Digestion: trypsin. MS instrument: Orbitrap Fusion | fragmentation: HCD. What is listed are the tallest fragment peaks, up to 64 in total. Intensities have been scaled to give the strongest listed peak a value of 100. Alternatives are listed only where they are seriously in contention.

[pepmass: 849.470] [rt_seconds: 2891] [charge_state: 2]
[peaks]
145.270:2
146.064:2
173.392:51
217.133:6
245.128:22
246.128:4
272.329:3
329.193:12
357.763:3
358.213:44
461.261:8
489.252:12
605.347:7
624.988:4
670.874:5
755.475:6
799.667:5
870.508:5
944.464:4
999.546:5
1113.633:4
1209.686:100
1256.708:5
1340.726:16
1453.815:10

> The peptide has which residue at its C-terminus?
Arginine, R.

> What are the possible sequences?
PFLMPIEDVLTIPGR, probability 99%

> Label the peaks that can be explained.
217.13 a2, 245.13 b2, 329.19 y3, 358.21 b3, 461.26 a4, 489.25 b4, 605.35 y11^2, 670.87 y12^2, 755.48 y7, 870.51 y8, 999.55 y9, 1209.69 y11, 1340.73 y12, 1453.82 y13